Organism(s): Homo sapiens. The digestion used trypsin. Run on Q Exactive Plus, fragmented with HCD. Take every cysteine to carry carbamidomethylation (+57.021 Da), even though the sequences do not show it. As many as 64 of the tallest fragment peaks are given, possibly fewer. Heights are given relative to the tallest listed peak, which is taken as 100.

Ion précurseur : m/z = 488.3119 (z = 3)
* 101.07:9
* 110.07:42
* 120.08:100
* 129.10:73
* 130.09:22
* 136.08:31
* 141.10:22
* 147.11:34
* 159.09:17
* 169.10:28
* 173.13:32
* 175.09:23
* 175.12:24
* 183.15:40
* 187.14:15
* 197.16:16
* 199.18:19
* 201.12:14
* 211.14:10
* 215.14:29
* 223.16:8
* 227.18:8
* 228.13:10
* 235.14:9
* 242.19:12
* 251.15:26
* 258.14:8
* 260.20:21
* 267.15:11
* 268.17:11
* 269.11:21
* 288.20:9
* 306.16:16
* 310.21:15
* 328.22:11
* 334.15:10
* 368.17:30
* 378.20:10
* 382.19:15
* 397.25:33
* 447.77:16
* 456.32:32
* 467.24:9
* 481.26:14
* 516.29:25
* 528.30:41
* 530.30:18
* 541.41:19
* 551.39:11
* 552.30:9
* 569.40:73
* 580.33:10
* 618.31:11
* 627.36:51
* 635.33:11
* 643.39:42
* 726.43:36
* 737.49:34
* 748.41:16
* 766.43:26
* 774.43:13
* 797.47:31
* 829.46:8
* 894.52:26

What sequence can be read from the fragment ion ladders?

Neutral precursor mass: 1461.914 Da, from m/z 488.3119 at charge 3+.

From the C-terminus, the y series, with water plus one proton (19.018) as its origin:
y1 147.11: +128.09 = K
y2 260.20: +113.09 = L/I
y3 397.25: +137.05 = H
y4 528.30: +131.05 = M
y5 627.36: +99.06 = V
y6 726.43: +99.07 = V
y7 797.47: +71.04 = A
y8 894.52: +97.05 = P
The last y ion falls 568.40 short of MH+, which corresponds to a gap (residues unknown)

b ladder (N-terminus first), start = proton (1.007):
b2 242.19: +241.18 = possibly K + L/I
b4 456.32: +214.13 = possibly L/I + T
b5 569.40: +113.08 = L/I
b7 737.49: +168.09 = possibly A + P

That gives <gap 241.18><gap 214.13>LPAVVMHLK; these steps do not settle the rest. Each L may be isoleucine.

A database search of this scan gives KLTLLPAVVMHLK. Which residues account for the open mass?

- KL: calculated 241.179, observed 241.18
- TL: calculated 214.132, observed 214.13
Peptide mass: 1461.911 Da (calculated).

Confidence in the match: very strong, 99%
Peak assignments: {"imm. H": 110.07, "y1-H2O": 129.10, "y1-NH3": 130.09, "y1": 147.11, "b2": 242.19, "y2": 260.20, "int PAV": 268.17, "int LTL-H2O": 310.21, "int LTL": 328.22, "int VMH": 368.17, "int MHL": 382.19, "y3": 397.25, "y8(2+)": 447.77, "b4": 456.32, "int VVMH": 467.24, "int VMHL": 481.26, "y4": 528.30, "a5": 541.41, "b5-H2O": 551.39, "b5": 569.40, "y5": 627.36, "int PAVVMH": 635.33, "y6": 726.43, "b7": 737.49, "y7": 797.47, "y8": 894.52}